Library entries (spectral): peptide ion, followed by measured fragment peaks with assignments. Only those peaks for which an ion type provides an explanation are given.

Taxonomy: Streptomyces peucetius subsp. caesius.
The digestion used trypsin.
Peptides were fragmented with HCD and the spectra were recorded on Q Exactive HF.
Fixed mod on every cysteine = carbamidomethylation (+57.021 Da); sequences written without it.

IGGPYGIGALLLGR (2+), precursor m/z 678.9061
127.087 101 internal-GP-CO
136.076 243 imm. Y
143.118 61 a2
155.082 157 internal-GP
158.093 51 y1-NH3
171.114 77 b2
175.120 264 y1
212.103 140 internal-GGP
228.134 75 b3
232.142 158 y2
233.129 232 internal-PY-CO
242.151 48 internal-IGA
261.125 79 internal-PY
318.146 145 internal-GPY
328.200 40 y3-NH3
345.226 106 y3
355.236 63 internal-IGAL
375.166 120 internal-GGPY
458.311 69 y4
517.278 136 a6
545.272 139 b6
565.339 48 y11++
571.395 111 y5
642.427 114 y6
699.454 999 y7
812.535 241 y8
869.558 659 y9
1032.618 209 y10
1243.714 74 y13
Match confidence: very strong